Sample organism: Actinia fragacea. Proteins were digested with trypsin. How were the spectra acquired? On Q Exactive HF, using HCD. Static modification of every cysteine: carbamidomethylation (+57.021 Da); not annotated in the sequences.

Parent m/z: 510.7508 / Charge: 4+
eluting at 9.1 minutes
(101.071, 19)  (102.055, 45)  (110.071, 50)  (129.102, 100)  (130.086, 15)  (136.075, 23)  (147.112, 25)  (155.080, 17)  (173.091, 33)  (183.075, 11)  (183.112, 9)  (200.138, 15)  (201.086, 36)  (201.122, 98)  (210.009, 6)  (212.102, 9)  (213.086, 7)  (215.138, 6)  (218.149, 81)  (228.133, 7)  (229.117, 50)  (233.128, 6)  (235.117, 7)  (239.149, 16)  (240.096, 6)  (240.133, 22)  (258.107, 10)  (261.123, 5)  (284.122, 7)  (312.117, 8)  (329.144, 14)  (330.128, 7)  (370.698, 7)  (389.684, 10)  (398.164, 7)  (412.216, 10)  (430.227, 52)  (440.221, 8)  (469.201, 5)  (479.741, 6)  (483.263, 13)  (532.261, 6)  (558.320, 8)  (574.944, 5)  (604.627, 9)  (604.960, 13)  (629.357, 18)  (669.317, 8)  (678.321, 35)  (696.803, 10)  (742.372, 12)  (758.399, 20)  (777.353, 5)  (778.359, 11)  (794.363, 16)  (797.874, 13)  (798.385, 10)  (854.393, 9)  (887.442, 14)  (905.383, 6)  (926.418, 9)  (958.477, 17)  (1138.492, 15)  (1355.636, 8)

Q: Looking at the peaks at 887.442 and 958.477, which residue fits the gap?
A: The gap amounts to 71.035; the matching residue is alanine (A) at residue mass 71.037.

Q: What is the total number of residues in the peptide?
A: Length: 19 residues.

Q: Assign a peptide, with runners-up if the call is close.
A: VEAEQKPNGEAEEAKPDAK
Est. probability: 99%

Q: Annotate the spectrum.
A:
101.071	immonium Q
102.055	immonium E
129.102	y1-H2O+
130.086	y1-NH3+
147.112	y1+
173.091	int EA-CO
183.075	int EA-H2O
200.138	y2-H2O+
201.086	int EA
201.122	a2+
212.102	int PN
213.086	int PD
218.149	y2+
229.117	b2+
240.096	int EQ-H2O
258.107	int EQ
284.122	int PDA
312.117	int EAE-H2O
329.144	int AEQ
330.128	int EAE
370.698	y7-H2O++
398.164	int PNGE
412.216	y4-H2O+
430.227	y4+
469.201	int PNGEA
479.741	y9++
558.320	y5+
604.627	y17+++
604.960	y17+++ iso1
629.357	y6+
669.317	y13-H2O++
678.321	y13++
742.372	y14++
758.399	y7+
887.442	y8+
958.477	y9+
1355.636	y13+

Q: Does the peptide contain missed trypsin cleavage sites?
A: Zero.

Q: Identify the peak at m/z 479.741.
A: The ion y9++ accounts for m/z 479.741: the last 9 residues (AEEAKPDAK), charge 2+.